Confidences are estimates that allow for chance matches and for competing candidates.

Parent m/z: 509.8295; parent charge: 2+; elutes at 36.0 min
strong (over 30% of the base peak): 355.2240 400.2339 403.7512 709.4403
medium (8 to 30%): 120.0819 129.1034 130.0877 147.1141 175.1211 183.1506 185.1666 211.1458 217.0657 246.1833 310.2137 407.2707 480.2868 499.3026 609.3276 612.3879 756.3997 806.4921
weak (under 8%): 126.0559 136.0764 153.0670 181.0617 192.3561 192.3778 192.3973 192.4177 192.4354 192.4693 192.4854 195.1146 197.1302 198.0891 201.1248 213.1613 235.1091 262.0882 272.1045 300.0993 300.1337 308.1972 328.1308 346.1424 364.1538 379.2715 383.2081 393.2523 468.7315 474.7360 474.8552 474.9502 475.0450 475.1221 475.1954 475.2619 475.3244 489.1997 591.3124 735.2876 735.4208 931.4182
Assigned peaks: 175.1211: y1; 400.2339: y3; 499.3026: y4; 612.3879: y5; 709.4403: y6; 355.2240: y6++; 806.4921: y7; 403.7512: y7++; 213.1613: b2; 310.2137: b3; 407.2707: b4; 383.2081: y3-NH3; 185.1666: a2; 379.2715: a4; 183.1506: PL-CO internal; 195.1146: PP internal; 197.1302: VP internal; 211.1458: PL internal; 308.1972: PPL internal
Plausible peptides: {"LVPPLVPQR": 0.99}
Molecular formula: C48H83N13O11
Theoretical neutral mass: 1017.6335 Da
Precursor mass error: +10.7 ppm
Cleavages seen: 6 of 8
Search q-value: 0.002
Organism: Homo sapiens
Neutral mass: 1017.644 Da

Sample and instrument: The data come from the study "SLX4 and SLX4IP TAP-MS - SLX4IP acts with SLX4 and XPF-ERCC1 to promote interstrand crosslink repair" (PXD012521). This sample is of Homo sapiens origin. Recorded for this sample: strain: HEK293T; material: cells; treatment: mitomycin C; dose: 100 ng/ml; time: 24 h; extract: tandem affinity purification (streptavidin and S-protein beads). The protein sample was treated with trypsin for digestion. The spectra come from Q Exactive, and fragmentation was by HCD.